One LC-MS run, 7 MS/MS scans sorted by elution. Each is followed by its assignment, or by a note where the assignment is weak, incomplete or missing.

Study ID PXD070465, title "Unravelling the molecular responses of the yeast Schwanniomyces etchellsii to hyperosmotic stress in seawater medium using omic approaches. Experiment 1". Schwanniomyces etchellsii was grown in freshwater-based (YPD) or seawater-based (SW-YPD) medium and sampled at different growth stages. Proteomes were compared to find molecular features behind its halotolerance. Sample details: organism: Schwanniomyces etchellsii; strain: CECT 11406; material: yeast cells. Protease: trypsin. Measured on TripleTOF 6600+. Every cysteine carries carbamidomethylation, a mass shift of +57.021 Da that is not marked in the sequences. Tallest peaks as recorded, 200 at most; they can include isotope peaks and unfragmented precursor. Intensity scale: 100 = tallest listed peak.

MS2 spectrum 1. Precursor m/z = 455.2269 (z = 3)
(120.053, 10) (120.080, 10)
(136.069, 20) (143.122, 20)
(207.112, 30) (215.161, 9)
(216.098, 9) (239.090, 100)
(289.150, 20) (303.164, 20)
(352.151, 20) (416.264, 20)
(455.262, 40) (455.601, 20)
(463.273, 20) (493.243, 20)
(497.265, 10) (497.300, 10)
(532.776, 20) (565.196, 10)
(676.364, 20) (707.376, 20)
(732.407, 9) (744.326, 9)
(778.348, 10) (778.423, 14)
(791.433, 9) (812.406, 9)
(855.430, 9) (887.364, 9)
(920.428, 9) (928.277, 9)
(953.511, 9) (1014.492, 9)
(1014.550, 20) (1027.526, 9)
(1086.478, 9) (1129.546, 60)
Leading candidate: AYDVHALTSCVK
Match confidence: 90%
Theoretical neutral mass: 1362.6602 Da
Interpreted peaks: 493.24 (y_4); 707.38 (y_6 +LT); 778.42 (y_7 +A); 1014.55 (y_9 +VH); 1129.55 (y_10 +D); 207.11 (a_2)

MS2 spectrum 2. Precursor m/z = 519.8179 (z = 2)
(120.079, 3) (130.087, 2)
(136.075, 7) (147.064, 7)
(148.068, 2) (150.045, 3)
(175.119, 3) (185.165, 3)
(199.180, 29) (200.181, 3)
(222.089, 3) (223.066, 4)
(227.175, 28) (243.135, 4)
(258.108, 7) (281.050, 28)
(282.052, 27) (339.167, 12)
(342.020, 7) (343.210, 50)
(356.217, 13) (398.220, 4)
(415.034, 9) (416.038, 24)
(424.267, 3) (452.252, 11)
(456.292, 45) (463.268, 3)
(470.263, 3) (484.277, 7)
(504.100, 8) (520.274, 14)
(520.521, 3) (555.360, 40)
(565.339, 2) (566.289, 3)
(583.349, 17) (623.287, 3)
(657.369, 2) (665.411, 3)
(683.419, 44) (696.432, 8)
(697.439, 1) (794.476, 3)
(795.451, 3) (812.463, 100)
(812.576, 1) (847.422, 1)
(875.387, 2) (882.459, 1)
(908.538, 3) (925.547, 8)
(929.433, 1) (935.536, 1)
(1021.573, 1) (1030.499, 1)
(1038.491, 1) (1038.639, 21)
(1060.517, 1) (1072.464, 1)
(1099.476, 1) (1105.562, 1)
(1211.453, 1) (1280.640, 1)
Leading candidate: LLEQVLPAR
Match confidence: 99%
Theoretical neutral mass: 1037.6233 Da
Interpreted peaks: 175.12 (y_1 +R); 343.21 (y_3 +PA); 456.29 (y_4 +L); 555.36 (y_5 +V); 683.42 (y_6 +Q); 812.46 (y_7 +E); 925.55 (y_8 +L); 227.18 (b_2 +LL); 356.22 (b_3 +E); 484.28 (b_4 +Q); 583.35 (b_5 +V); 696.43 (b_6 +L); 398.22 (y_7-NH3²⁺); 565.34 (b_5-H2O); 199.18 (a_2); 243.14 (int. LE); 258.11 (int. EQ); 470.26 (int. LEQV); 697.44 (b_6 13C)

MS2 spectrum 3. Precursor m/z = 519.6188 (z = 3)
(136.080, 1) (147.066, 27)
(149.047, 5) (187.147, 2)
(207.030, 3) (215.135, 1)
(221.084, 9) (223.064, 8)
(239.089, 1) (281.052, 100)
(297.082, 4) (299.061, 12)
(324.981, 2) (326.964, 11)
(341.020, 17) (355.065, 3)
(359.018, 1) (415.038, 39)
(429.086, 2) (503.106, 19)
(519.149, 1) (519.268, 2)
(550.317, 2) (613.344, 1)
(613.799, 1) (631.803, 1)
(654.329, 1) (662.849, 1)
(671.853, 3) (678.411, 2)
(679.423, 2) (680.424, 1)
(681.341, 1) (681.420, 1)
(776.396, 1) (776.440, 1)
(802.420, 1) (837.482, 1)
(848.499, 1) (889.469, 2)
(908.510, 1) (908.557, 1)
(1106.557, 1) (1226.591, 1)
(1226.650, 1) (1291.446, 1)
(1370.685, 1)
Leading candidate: TIDQPILYTLSHR
Match confidence: 90%
Theoretical neutral mass: 1555.8358 Da
Interpreted peaks: 613.34 (y_5); 776.40 (y_6 +Y); 550.32 (y_9²⁺ +PIL); 671.85 (y_11²⁺ +DQ); 215.14 (b_2 +TI); 662.85 (y_11-H2O²⁺); 187.15 (a_2)

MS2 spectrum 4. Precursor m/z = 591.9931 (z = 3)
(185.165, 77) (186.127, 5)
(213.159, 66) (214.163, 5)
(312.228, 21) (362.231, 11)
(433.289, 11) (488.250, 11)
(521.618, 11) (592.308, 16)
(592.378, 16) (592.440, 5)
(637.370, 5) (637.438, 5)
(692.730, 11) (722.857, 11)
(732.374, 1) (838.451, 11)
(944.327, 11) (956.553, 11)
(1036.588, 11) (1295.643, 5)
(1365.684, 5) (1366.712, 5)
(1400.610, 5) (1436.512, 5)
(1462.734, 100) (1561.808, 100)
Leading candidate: VIVPAEEFDELVASKK
Match confidence: 60%
Interpreted peaks: 1365.68 (y_12); 1462.73 (y_13 +P); 488.25 (y_13³⁺); 1561.81 (y_14 +V); 213.16 (b_2 +VI); 312.23 (b_3 +V); 185.17 (a_2); 214.16 (b_2 13C)

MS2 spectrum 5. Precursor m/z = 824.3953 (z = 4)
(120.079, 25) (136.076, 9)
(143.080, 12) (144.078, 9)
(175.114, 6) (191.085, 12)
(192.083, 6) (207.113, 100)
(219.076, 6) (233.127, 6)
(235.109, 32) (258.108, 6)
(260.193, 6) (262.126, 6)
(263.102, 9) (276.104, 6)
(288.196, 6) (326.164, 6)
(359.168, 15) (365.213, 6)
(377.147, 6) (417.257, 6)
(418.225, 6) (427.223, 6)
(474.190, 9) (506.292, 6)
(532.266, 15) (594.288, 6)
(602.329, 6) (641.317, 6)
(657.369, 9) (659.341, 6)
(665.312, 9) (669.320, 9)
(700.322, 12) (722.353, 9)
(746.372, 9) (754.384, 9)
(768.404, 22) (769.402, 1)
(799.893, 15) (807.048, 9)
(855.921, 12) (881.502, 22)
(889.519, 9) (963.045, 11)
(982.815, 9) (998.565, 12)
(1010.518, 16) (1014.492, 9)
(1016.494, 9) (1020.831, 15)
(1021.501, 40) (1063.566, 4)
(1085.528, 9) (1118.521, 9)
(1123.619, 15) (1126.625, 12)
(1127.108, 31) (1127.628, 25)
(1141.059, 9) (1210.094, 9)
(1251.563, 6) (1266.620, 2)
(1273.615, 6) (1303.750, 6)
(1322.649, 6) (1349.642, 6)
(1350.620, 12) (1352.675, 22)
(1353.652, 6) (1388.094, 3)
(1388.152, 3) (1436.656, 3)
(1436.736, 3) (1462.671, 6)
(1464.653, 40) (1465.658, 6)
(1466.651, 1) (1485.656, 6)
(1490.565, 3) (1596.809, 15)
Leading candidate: SFDDADIIHINDEVNPFNDLEIVHDELR
Match confidence: 90%
Theoretical neutral mass: 3293.5477 Da
Interpreted peaks: 532.27 (y_4); 669.32 (y_5 +H); 768.40 (y_6 +V); 1010.52 (y_8 +EI); 1123.62 (y_9 +L); 1352.68 (y_11 +ND); 1596.81 (y_13 +PF); 855.92 (y_14²⁺ +N); 1141.06 (y_19²⁺); 1322.65 (y_22²⁺ +IIH); 1020.83 (y_26³⁺); 235.11 (b_2 +SF); 1485.66 (b_13); 326.16 (y_5-H2O²⁺); 207.11 (a_2); 377.15 (int. FND); 120.08 (imm. F); 769.40 (y_6 13C)

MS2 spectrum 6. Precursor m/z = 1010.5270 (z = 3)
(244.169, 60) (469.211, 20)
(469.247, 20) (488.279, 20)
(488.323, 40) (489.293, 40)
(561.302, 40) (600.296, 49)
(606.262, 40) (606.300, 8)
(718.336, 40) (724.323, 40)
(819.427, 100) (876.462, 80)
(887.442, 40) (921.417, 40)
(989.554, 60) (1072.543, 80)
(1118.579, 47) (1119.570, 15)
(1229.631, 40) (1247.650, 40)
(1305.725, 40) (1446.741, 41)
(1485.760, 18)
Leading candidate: DLDKSIDVGQWAAALSIQEIGPSFPFPK
Match confidence: 90%
Theoretical neutral mass: 3028.5546 Da
Interpreted peaks: 244.17 (y_2 +PK); 488.28 (y_4 +PF); 819.43 (y_7 +PSF); 876.46 (y_8 +G); 989.55 (y_9 +I); 1118.58 (y_10 +E); 1446.74 (y_13 +SIQ); 1072.54 (y_20²⁺); 1229.63 (y_11-NH3)

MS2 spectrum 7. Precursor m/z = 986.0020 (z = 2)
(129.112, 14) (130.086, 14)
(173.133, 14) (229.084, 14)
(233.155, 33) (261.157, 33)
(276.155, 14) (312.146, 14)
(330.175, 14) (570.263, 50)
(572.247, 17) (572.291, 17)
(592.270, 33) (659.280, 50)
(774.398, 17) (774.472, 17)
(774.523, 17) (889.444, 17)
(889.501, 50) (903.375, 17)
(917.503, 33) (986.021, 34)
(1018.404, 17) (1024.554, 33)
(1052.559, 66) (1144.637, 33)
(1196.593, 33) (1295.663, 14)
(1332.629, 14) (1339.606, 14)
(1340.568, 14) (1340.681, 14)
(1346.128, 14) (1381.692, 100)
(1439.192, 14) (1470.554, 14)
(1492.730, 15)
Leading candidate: FISLEDDVYDSVSQLLK
Match confidence: 90%
Theoretical neutral mass: 1969.9884 Da
Interpreted peaks: 774.47 (y_7); 889.50 (y_8 +D); 1052.56 (y_9 +Y); 1381.69 (y_12 +DDV); 261.16 (b_2 +FI); 130.09 (y_1-NH3); 1492.73 (y_13-H2O)